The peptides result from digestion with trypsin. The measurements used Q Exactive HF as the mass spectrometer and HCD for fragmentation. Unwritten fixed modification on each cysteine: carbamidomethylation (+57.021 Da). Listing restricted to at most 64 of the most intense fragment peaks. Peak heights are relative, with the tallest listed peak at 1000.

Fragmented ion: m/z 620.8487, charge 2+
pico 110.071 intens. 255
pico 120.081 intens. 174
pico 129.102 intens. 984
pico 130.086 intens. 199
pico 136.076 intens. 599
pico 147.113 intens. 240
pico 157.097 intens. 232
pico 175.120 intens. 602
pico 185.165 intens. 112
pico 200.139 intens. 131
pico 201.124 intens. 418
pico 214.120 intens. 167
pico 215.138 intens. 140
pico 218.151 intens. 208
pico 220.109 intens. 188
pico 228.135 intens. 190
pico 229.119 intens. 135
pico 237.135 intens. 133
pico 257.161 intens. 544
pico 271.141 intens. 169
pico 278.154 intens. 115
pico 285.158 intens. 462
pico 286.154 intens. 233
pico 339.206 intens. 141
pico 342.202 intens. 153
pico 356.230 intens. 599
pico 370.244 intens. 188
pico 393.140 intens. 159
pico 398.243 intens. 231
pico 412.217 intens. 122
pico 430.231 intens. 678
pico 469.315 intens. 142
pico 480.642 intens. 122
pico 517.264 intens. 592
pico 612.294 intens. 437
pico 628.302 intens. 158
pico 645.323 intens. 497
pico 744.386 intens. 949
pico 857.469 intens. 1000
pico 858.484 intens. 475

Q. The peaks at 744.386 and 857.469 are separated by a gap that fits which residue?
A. The observed gap, 113.083, agrees with the residue mass of leucine or isoleucine (L/I), 113.084.

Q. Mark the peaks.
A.
- a2, 129.102
- y1-NH3, 130.086
- y1, 147.113
- b2, 157.097
- y2-H2O, 200.139
- y2-NH3, 201.124
- b3, 214.120
- y2, 218.151
- internal VQ, 228.135
- b4, 271.141
- internal GGGL, 285.158
- y4-H2O, 412.217
- y4, 430.231
- y5, 517.264
- y6-NH3, 628.302
- y6, 645.323
- y7, 744.386
- y8, 857.469

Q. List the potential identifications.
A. VGGGLLVQSPDAK
Conf.: 0.99
Lower-ranked matches: none found

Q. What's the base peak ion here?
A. The ion at m/z 857.469 is y8, corresponding to the last 8 residues (LVQSPDAK), charge 1+.

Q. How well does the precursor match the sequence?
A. Error +0.4 ppm vs. calculated m/z 620.8484.